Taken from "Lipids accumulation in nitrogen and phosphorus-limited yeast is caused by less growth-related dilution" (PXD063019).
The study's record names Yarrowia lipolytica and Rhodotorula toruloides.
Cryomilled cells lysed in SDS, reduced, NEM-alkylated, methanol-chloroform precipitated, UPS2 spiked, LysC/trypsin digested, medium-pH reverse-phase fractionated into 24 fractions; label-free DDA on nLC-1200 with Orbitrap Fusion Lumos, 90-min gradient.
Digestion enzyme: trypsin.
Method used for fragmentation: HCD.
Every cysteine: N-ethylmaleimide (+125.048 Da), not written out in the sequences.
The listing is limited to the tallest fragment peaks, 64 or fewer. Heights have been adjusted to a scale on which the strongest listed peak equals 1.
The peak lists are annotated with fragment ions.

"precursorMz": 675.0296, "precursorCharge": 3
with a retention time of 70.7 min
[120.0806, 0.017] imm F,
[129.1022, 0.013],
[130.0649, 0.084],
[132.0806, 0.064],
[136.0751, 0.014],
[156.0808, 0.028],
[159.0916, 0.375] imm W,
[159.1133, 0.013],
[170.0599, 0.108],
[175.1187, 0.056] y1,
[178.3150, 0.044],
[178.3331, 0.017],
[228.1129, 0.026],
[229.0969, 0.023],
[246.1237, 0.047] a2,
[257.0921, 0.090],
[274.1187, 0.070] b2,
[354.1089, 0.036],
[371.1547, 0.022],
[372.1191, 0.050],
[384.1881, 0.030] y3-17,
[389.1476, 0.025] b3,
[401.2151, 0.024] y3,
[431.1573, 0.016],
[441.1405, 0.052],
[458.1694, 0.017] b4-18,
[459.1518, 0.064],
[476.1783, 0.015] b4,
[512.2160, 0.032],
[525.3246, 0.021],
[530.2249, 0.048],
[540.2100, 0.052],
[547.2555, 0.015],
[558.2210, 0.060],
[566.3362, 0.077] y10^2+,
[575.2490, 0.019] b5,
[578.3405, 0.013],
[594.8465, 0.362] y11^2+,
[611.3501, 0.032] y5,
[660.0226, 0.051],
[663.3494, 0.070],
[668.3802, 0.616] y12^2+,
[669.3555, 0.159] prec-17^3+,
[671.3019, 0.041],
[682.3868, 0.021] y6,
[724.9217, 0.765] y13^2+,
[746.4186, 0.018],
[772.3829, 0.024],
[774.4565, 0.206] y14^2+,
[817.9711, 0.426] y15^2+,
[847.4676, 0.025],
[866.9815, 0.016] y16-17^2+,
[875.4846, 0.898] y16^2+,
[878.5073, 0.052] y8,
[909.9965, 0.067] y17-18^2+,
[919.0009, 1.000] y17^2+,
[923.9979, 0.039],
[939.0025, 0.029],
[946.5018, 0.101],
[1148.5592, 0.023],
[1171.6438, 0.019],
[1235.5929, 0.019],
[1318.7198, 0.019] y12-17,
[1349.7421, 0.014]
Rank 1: WSDSVIFGPRPVAPLPER
Reliability: very strong
Elemental formula: C94H143N25O25
Explained intensity: 79%
Bond coverage: 13 of 17
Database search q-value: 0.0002
From protein: Proteophosphoglycan ppg4 (FGENESH: predicted gene_9.152, A0A0K3CKI1)
Position in protein: 511-528
Species: Rhodotorula toruloides
Precursor neutral mass: 2022.067 Da
Order taken from the database: P9-R10, P11-V12, P14-L15, P16-E17
Further peaks fit a co-eluting peptide: LSDDATMLDLVR, 2+, precursor 674.84. Ions: 746.4186 = y6; 847.4676 = y7; 1148.5592 = y10; 1235.5929 = y11